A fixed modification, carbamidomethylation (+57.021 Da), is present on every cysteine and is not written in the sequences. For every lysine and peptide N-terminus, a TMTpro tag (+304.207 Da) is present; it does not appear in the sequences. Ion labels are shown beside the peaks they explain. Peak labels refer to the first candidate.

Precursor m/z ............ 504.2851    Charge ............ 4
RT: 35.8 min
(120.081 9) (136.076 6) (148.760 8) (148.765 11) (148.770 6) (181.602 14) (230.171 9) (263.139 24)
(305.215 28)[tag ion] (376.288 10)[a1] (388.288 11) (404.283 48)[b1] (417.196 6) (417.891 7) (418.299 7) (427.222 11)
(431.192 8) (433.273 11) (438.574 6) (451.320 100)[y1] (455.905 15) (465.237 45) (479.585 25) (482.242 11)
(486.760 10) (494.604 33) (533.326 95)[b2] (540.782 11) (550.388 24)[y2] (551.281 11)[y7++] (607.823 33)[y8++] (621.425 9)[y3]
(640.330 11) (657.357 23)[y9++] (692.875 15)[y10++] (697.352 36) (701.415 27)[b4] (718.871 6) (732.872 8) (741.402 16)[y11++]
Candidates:
1. VEPAVIEAQNAVK + a calcium ion in place of two protons (+37.947 Da) (site open) (fairly high)
Precursor neutral mass: 2013.111 Da

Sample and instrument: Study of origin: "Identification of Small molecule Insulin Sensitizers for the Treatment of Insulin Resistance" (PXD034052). The origin of the sample is Mus musculus. Recorded for this sample: multiplex: pooled TMTpro-16plex channels of mixed experimental conditions. Cleavage enzyme: trypsin. Which instrument and fragmentation? Orbitrap Eclipse and HCD.